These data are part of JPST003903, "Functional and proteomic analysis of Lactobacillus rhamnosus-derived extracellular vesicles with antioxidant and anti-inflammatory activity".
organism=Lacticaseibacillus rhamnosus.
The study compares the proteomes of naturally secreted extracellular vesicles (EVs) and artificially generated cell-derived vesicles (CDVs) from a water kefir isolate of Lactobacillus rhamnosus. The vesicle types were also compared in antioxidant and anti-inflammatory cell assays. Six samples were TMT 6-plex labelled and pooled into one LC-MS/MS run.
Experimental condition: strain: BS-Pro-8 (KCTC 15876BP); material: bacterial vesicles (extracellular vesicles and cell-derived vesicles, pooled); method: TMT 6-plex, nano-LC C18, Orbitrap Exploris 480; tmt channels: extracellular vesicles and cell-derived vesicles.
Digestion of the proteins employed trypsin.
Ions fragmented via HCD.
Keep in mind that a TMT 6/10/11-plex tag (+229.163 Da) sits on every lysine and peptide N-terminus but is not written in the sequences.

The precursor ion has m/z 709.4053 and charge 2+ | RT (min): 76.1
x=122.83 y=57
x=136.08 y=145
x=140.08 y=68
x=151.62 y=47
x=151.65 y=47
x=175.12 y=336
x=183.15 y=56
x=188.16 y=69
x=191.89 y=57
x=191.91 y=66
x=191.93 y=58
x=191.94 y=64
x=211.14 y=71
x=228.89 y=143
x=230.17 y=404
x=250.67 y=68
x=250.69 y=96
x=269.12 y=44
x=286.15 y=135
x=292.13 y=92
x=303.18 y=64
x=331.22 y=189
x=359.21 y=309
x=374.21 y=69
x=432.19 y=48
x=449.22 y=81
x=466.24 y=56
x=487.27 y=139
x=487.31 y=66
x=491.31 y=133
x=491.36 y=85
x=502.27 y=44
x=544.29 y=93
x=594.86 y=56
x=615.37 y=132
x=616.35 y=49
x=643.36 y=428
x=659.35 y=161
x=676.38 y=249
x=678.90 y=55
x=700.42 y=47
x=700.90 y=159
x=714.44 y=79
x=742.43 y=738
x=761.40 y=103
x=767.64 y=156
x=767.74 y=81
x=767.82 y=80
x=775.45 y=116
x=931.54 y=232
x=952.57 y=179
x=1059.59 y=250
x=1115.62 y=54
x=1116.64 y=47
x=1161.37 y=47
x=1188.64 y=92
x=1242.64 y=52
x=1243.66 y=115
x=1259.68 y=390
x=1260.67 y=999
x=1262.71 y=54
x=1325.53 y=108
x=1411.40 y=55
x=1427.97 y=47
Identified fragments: imm(Y) 136.08 | y1 175.12 | int. PL-28 183.15 | int. PL 211.14 | tag ion 230.17 | y2-17 286.15 | int. YQ 292.13 | y2 303.18 | a1 331.22 | b1 359.21 | int. PLY 374.21 | y3-17 449.22 | y3 466.24 | b2 487.27 | int. PLYQ 502.27 | b3 544.29 | a4 615.37 | b4 643.36 | y5-17 659.35 | y5 676.38 | parent-17^2 700.90 | a5 714.44 | b5 742.43 | y6 775.45 | y8 931.54 | b7 952.57 | y9 1059.59 | b8 1115.62
Best match: EQGVVPLYQR, confident
Monoisotopic mass: 1416.7928 Da | Precursor mass error: +2.3 ppm | Backbone bonds with an ion: 8 of 9 | Measured neutral mass: 1416.796 Da | Residues the ladder does not order: P6-L7